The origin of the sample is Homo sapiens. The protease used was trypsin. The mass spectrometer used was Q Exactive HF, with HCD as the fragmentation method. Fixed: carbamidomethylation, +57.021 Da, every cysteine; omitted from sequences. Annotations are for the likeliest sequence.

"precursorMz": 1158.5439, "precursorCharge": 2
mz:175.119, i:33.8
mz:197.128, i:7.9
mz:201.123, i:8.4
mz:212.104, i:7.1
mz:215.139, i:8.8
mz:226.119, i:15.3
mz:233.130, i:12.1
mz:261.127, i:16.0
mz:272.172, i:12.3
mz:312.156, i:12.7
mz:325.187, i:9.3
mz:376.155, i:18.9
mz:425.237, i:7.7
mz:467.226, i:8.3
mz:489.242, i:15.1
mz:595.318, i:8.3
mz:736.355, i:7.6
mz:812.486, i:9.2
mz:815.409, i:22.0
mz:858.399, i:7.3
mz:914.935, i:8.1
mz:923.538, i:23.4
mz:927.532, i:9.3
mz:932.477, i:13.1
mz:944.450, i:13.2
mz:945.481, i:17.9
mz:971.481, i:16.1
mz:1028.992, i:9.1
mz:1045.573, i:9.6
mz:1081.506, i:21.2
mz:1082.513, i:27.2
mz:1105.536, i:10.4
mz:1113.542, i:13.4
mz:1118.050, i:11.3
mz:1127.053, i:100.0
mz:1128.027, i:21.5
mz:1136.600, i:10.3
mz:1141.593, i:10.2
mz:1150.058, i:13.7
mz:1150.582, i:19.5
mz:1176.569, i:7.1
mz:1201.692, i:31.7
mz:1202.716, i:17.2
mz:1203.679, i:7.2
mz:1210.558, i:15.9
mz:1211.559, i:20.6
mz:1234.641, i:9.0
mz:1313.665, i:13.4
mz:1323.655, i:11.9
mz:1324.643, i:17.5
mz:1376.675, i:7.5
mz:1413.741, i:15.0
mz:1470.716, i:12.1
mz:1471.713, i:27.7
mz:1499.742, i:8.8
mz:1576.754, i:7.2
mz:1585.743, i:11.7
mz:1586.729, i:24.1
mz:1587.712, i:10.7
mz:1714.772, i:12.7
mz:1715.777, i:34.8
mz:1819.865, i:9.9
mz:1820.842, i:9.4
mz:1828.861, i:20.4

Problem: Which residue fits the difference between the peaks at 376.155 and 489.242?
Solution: gap=113.087; residue=leucine or isoleucine (L/I); residue mass=113.084

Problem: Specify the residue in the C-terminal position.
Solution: Arginine, i.e. R.

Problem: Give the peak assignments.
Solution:
175.12  y1
467.23  y3
595.32  y4
815.41  y6
944.45  y7
1081.51  y8
1210.56  y9
1323.66  y10
1470.72  y11
1585.74  y12
1714.77  y13
261.13  b2
376.16  b3
489.24  b4
197.13  b2-CH4SO
312.16  b3-CH4SO
233.13  a2
1082.51  y8 13C
1211.56  y9 13C

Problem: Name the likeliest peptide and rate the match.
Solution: {"M(ox)LDLLEDFLEHEGYKYER": 0.99}

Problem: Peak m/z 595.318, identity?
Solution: The ion observed at m/z 595.318 is y4. It represents the last 4 residues (KYER), charge 1+.

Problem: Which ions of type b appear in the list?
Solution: b2, b3 and b4.

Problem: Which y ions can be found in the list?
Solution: y1, y3, y4, y6, y7, y8, y9, y10, y11, y12 and y13.